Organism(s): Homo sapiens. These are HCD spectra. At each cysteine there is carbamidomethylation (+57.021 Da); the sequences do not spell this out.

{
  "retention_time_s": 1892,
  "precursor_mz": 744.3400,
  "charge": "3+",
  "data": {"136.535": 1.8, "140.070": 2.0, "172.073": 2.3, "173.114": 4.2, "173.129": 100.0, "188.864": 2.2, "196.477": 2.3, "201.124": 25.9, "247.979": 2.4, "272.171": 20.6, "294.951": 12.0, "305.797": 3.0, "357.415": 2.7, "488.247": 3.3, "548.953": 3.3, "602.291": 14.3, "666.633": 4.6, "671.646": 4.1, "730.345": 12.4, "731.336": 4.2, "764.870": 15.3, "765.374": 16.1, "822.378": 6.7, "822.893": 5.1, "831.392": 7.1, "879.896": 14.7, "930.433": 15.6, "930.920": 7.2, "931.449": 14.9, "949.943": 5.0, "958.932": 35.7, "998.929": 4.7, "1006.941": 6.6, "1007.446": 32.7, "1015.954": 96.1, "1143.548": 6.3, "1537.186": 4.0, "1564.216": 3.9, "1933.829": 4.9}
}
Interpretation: SINGTDDERTPDVTQNSEPR - 0.90
Formula: C88H143N29O39 | Error: -5.2 ppm | Organism: Homo sapiens | Order not shown by the fragments: S1-I2, E8-V13, S17-E18, P19-R20
Assignments:
y2: 272.171
y4: 488.247
y5: 602.291
y6: 730.345
y7: 831.392
y13 2+: 764.870
y14 2+: 822.378
y15 2+: 879.896
y16 2+: 930.433
y17 2+: 958.932
y18 2+: 1015.954
b2: 201.124
y17-H2O 2+: 949.943
y18-H2O 2+: 1006.941
y18-NH3 2+: 1007.446
a2: 173.129
NG internal: 172.073
y13 2+ isotope: 765.374